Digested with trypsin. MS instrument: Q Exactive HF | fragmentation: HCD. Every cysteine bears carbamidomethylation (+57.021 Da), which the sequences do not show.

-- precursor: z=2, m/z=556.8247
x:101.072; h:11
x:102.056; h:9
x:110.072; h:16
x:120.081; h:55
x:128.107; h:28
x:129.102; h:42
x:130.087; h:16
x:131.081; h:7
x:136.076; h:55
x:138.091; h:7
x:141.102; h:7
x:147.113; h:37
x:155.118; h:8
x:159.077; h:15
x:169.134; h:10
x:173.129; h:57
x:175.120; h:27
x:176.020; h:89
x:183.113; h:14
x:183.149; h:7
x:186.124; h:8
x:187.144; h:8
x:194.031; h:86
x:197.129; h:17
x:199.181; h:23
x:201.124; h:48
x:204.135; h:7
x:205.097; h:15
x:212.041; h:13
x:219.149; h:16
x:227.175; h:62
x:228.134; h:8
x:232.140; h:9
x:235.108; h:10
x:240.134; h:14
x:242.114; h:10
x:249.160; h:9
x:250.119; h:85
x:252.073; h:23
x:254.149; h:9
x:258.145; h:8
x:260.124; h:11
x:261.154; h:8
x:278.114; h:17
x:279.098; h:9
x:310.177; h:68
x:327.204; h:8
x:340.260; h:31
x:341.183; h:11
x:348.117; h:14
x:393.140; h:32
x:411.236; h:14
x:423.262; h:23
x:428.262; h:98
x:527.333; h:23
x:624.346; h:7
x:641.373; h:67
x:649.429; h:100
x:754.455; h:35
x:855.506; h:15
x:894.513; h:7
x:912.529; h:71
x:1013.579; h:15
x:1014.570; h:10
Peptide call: VTGTLNVPVGR (confidence 99%)
Elemental formula: C48H85N15O15 | Calculated monoisotopic mass: 1111.6350 Da | Mass error: -0.1 ppm | Order not shown by the fragments: P8-V9
Marked peaks: 428.262: y4; 912.529: y9; 641.373: y6; 173.129: a2; 201.124: b2; 754.455: y7; 175.120: y1; 527.333: y5; 1013.579: y10; 855.506: y8; 240.134: b3-H2O; 183.113: b2-H2O; 411.236: y4-NH3; 260.124: internal TGT; 341.183: b4-H2O; 242.114: internal TGT-H2O; 254.149: internal PVG; 232.140: y2; 258.145: b3; 327.204: internal LNV; 894.513: y9-H2O; 624.346: y6-NH3